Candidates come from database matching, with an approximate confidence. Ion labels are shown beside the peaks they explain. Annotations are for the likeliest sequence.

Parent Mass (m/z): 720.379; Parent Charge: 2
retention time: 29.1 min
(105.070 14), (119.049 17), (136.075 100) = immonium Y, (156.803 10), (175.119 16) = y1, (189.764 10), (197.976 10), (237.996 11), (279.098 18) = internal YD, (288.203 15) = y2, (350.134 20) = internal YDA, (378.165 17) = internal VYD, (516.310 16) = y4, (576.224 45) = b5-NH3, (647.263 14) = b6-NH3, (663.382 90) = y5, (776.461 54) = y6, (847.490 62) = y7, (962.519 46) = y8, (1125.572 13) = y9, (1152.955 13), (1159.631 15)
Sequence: QSVYDAIFDLIR - near certain, 99%
Modifications: none | Theoretical neutral mass: 1438.7456 Da | Cleavages seen: 8 of 11 | Measured neutral mass: 1438.743 Da | Residues the ladder does not order: Q1-V3, D9-L10

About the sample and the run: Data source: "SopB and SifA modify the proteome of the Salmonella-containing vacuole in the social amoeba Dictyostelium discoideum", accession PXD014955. The study's record names Dictyostelium discoideum and Salmonella enterica subsp. enterica serovar Typhimurium str. 14028S. Conditions of this sample: fraction: gel slice 7. Protease: trypsin. MS2 spectra: HCD, acquired on Q Exactive.